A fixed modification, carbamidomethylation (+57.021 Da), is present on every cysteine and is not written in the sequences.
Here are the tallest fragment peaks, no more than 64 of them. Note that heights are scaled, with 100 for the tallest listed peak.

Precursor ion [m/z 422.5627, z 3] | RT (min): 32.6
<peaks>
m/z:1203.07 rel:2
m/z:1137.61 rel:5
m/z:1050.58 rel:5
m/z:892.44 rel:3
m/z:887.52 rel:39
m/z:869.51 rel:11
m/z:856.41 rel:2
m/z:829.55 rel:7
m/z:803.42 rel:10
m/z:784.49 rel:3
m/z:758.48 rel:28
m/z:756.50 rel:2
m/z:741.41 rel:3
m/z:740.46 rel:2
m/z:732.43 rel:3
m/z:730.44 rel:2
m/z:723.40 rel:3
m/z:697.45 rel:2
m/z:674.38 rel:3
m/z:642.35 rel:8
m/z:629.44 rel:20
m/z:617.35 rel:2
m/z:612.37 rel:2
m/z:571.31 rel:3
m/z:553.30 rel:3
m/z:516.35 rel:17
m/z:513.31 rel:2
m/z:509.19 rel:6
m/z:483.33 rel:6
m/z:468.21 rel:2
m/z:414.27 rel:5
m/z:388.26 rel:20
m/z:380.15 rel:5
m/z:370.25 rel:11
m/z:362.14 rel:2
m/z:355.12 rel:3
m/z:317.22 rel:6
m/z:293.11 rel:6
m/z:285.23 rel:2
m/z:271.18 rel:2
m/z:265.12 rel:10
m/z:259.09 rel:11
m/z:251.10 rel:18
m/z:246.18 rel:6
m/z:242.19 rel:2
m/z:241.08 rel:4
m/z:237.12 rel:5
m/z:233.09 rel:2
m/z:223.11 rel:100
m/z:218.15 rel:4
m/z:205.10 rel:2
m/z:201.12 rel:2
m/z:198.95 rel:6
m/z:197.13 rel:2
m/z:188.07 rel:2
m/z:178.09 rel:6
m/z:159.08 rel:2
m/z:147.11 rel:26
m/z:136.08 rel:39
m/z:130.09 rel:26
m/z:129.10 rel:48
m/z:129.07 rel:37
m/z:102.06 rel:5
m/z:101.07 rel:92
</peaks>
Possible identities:
1. GASYEEIKAAVK: almost certain, 99%
Mods: none | Formula: C56H92N14O19 | Theoretical neutral mass: 1264.6663 Da | Explained intensity: 85% | Cleavages seen: 10 of 11 | Measured neutral mass: 1264.666 Da | Residues whose order the peaks leave open: G1-A2
Peak assignments:
147.11: y1 +K
246.18: y2 +V
317.22: y3 +A
388.26: y4 +A
516.35: y5 +K
629.44: y6 +I
758.48: y7 +E
887.52: y8 +E
1050.58: y9 +Y
1137.61: y10 +S
129.07: b2 +GA
129.10: y1-H2O
130.09: y1-NH3
370.25: y4-H2O
740.46: y7-H2O
869.51: y8-H2O
101.07: a2
159.08: internal-AS
223.11: internal-SY-CO
233.09: internal-SY-H2O
241.08: internal-EE-H2O
242.19: internal-IK
251.10: internal-SY
259.09: internal-EE
265.12: internal-YE-CO
271.18: internal-KAA
293.11: internal-YE
362.14: internal-SYE-H2O
380.15: internal-SYE
509.19: internal-SYEE
102.06: imm E
136.08: imm Y

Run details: Source species: Schistosoma mansoni. The sample: material: esophageal fragment; time: adult, 45 days after mouse infection. The protein sample was treated with trypsin for digestion.